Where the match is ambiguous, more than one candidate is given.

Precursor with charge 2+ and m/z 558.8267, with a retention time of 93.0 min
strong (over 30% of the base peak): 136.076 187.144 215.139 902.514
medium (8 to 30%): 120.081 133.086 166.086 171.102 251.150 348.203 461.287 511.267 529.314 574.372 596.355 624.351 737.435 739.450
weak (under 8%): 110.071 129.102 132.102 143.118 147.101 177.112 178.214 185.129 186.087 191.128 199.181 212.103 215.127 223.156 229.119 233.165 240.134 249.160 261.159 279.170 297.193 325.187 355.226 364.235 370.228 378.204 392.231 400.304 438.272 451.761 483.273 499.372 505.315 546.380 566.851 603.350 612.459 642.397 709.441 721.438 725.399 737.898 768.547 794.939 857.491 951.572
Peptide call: TLYPLHILF
Match probability: 99%
Competing matches: -
Modifications: none
Mass error: +0.8 ppm
Explained intensity: 66%
Bonds covered: 7 of 8
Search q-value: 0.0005
Protein: AP-1 complex subunit beta-1 (AP1B1, Q10567)
Position in protein: 827-835
Precursor neutral mass: 1115.639 Da
Identified fragments: y1 at 166.086, y2 at 279.170, y4 at 529.314, y5 at 642.397, y6 at 739.450, y6²⁺ at 370.228, y7 at 902.514, y7²⁺ at 451.761, b2 at 215.139, b3 at 378.204, b6 at 725.399, b8 at 951.572, y2-H2O at 261.159, a2 at 187.144, internal LH-CO at 223.156, internal LH at 251.150, internal PLH at 348.203, internal LHI at 364.235, internal PLHI at 461.287, internal YPLH at 511.267, internal PLHIL at 574.372, imm. H at 110.071, imm. F at 120.081, imm. Y at 136.076

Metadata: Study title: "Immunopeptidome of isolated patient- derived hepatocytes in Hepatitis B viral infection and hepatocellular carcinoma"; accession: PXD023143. Organism(s): Homo sapiens. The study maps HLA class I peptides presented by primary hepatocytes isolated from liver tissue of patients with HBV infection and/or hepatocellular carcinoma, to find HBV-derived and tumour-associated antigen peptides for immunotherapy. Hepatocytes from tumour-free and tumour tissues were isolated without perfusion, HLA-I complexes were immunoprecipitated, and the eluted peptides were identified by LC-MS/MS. Experimental condition: extract: HLA-I bound peptides (immunoprecipitation). Protease digestion: not performed. Instrument = Orbitrap Fusion Lumos; fragmentation = HCD.